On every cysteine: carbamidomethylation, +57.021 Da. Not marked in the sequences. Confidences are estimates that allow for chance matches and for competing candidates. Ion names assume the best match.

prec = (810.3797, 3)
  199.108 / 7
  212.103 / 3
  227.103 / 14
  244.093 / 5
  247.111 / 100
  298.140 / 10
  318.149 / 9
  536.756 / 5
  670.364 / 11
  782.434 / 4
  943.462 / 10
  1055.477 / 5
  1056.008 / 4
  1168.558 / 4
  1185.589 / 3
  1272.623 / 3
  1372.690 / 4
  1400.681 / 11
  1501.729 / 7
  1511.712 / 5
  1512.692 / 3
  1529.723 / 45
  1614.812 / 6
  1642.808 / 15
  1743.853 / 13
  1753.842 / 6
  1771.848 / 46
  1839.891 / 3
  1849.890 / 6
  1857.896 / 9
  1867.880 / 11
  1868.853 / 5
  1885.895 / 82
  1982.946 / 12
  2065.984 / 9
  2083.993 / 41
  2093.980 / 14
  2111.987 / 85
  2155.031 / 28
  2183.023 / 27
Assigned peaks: 247.111 y2 +PM, 318.149 y3 +A, 670.364 b5, 943.462 b8 +GTD, 536.756 b9++ +E, 1185.589 b10 +I, 1272.623 b11 +S, 1400.681 b12 +Q, 1529.723 b13 +E, 1642.808 b14 +L, 1771.848 b15 +E, 1885.895 b16 +N, 1982.946 b17 +P, 2111.987 b18 +E, 2183.023 b19 +A, 1055.477 b9-NH3, 1168.558 b10-NH3, 1511.712 b13-H2O, 1512.692 b13-NH3, 1753.842 b15-H2O, 1867.880 b16-H2O, 1868.853 b16-NH3, 2093.980 b18-H2O, 1372.690 a12, 1501.729 a13, 1614.812 a14, 1743.853 a15, 1857.896 a16, 2083.993 a18, 2155.031 a19, 199.108 int(PE-CO), 212.103 int(NP), 227.103 int(PE), 244.093 int(EN), 298.140 int(PEA)
Best match: ERLRDGTDEISQELENPEAPM
How sure: high
Other contenders: none
Modified residues: none | Precursor mass error: -0.1 ppm | Matched intensity: 96% | Cleavages seen: 13 of 20 | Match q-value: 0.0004 | Species: Caenorhabditis elegans | Neutral mass: 2428.117 Da | Cleavage: one end was not made by the enzyme

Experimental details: The sample comes from Caenorhabditis elegans. Experimental condition: strain: syp-4::ha(ie29); gfp::cosa-1(meIs8); genotype: HA-tagged SYP-4, GFP-tagged COSA-1; material: meiotic nuclei from germline; time: young adult (48 hours after L1); medium: peptone-enriched nematode growth medium with E. coli OP50; treatment: bait: anti-HA antibody (SYP-4::HA); extract: anti-HA immunoprecipitation, in-gel digestion. Digestion was done with chymotrypsin.